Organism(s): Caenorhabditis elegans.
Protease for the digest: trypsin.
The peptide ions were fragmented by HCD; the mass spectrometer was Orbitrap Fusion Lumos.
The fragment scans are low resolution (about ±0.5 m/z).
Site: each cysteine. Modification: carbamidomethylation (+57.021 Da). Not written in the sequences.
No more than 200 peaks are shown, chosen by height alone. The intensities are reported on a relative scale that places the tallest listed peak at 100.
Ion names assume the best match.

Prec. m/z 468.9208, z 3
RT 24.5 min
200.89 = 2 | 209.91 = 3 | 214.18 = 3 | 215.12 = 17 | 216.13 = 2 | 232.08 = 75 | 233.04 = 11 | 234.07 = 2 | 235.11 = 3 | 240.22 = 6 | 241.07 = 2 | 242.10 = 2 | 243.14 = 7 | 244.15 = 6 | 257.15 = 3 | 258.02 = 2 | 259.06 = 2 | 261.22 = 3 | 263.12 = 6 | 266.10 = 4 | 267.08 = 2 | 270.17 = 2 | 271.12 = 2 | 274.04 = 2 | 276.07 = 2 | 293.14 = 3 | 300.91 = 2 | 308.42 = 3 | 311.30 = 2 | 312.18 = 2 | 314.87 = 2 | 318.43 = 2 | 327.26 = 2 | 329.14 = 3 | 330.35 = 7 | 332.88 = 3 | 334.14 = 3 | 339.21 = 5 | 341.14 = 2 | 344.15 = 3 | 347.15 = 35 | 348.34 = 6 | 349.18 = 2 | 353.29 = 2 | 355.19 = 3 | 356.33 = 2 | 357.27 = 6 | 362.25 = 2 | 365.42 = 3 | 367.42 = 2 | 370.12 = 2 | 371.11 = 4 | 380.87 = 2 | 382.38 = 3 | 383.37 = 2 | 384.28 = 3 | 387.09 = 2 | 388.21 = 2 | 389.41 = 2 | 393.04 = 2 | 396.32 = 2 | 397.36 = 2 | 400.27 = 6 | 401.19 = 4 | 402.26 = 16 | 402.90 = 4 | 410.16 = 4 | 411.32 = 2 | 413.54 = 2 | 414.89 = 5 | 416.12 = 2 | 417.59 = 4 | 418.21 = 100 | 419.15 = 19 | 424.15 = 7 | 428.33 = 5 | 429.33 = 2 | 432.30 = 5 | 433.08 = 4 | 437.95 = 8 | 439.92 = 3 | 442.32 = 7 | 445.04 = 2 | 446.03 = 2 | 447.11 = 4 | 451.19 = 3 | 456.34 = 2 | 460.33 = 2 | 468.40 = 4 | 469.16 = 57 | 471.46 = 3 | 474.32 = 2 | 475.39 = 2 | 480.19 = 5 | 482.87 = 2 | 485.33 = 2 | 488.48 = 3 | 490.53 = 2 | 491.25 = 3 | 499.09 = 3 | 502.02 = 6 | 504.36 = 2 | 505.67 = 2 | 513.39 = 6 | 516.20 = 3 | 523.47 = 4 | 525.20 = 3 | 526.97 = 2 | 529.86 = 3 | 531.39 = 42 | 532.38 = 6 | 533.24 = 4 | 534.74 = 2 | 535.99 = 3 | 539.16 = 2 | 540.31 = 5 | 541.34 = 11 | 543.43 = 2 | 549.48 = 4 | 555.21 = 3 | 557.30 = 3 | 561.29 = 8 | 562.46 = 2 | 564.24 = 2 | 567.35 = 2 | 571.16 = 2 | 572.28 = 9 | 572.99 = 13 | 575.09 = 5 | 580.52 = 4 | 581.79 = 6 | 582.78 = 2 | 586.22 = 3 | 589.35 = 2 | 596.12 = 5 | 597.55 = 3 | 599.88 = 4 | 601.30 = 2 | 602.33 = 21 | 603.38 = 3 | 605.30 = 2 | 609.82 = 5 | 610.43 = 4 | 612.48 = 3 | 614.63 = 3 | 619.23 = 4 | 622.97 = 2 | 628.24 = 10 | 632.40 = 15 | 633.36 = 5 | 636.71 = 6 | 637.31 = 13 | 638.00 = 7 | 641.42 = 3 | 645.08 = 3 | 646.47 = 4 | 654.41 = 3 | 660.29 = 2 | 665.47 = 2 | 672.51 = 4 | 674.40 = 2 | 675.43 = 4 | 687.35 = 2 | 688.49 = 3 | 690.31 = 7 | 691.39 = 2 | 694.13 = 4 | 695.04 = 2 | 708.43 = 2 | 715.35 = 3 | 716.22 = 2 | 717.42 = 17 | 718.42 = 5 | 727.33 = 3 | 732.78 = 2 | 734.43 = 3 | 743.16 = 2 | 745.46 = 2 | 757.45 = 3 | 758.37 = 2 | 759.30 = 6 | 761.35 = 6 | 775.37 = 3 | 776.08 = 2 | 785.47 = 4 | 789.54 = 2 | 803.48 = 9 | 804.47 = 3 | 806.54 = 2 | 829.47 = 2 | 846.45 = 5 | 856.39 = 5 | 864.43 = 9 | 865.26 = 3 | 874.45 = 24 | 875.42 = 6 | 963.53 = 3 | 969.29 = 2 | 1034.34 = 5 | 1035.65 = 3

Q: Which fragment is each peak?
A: 215.12 = a2 or y2-NH3, 232.08 = y2, 243.14 = b2, 347.15 = y3, 402.26 = b7 2+, 418.21 = y4, 419.15 = y4 M+1, 442.32 = b4, 531.39 = y5, 532.38 = y5 M+1, 541.34 = b5, 572.99 = y11-H2O 2+, 602.33 = y6, 603.38 = y6 M+1, 637.31 = y12-H2O 2+, 688.49 = b6, 717.42 = y7, 718.42 = y7 M+1, 803.48 = b7, 804.47 = b7 M+1, 864.43 = y8, 865.26 = y8 M+1, 874.45 = b8, 875.42 = b8 M+1, 963.53 = y9

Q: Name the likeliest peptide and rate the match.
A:
- IEKAVFDAIADGR, 0.99